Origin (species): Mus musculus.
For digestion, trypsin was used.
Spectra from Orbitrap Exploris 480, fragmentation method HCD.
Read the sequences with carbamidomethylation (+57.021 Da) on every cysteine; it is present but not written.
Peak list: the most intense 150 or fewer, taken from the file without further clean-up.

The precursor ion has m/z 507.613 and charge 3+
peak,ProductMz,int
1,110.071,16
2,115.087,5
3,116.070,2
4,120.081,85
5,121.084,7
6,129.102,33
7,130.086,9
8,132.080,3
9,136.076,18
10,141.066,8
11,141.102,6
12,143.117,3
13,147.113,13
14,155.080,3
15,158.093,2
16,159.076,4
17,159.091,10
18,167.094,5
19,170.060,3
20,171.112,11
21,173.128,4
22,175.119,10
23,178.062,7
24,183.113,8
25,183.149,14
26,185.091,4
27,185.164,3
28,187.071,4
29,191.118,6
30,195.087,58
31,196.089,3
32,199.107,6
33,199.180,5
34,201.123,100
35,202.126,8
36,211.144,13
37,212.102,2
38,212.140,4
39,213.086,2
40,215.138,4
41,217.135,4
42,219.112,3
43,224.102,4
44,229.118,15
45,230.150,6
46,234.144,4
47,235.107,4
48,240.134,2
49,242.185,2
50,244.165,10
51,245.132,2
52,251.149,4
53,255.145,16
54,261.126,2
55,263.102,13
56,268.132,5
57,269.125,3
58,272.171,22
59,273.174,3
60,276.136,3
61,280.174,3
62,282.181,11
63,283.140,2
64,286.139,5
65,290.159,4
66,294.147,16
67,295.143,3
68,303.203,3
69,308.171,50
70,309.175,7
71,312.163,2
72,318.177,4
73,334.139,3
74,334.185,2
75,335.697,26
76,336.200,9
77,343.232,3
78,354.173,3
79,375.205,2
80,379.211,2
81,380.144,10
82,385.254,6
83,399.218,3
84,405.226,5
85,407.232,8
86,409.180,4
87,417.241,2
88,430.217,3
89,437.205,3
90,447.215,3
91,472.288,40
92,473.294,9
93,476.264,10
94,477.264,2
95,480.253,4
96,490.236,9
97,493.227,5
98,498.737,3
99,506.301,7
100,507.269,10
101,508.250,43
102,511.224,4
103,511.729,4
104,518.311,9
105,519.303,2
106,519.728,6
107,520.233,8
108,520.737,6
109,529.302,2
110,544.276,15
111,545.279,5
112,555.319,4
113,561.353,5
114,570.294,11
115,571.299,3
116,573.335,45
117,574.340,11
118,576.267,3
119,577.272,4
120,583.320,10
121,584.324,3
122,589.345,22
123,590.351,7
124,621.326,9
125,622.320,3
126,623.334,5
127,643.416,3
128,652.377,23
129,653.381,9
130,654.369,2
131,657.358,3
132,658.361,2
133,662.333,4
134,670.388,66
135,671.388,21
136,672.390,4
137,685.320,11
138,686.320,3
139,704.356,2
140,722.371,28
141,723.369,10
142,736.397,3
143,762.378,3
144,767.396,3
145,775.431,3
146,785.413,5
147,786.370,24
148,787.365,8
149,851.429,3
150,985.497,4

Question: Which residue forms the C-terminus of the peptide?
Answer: R, that is, arginine.

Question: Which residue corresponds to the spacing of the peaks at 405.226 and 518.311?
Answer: Here the gap is 113.085, a match for leucine or isoleucine (L/I) with its residue mass of 113.084.

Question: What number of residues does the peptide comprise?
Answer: Residue count: 14.

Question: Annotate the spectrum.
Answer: 110.071 immonium H, 120.081 immonium F, 121.084 immonium F isotope, 158.093 y1-NH3, 167.094 a2, 171.112 int(PT-CO), 173.128 int(SI-CO), 175.119 y1, 183.113 int(SI-H2O), 183.149 int(IP-CO), 185.091 int(DP-CO), 191.118 int(AF-CO), 195.087 b2, 196.089 b2 isotope, 199.107 int(PT), 201.123 int(SI), 202.126 int(SI) isotope, 211.144 int(IP), 213.086 int(DP), 219.112 int(AF), 235.107 int(FD-CO), 251.149 int(HI), 255.145 y2-NH3, 263.102 int(FD), 272.171 y2, 273.174 y2 isotope, 280.174 a3, 282.181 int(PLA), 286.139 int(PTS), 290.159 b3-H2O, 308.171 b3, 309.175 b3 isotope, 334.139 int(AFD), 335.697 y6^2, 336.200 y6^2 isotope, 385.254 y3, 405.226 b4, 472.288 y4, 473.294 y4 isotope, 518.311 b5, 544.276 int(PLAFD), 545.279 int(PLAFD) isotope, 555.319 y5-H2O, 561.353 a6, 573.335 y5, 574.340 y5 isotope, 589.345 b6, 590.351 b6 isotope, 652.377 y6-H2O, 653.381 y6-H2O isotope, 670.388 y6, 671.388 y6 isotope, 672.390 y6 2nd isotope, 785.413 y7

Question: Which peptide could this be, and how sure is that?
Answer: {"GHIPLAFDPTSIPR": "99%"}

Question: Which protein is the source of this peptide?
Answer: Nuclear receptor corepressor 2 (Ncor2, Q9WU42), residues 1596 to 1609.

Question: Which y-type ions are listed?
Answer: y1, y2, y3, y4, y5, y6 and y7.

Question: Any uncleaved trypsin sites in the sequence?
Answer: None.

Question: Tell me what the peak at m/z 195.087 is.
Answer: The identity of the m/z 195.087 peak is b2: the first 2 residues (GH), charge 1+.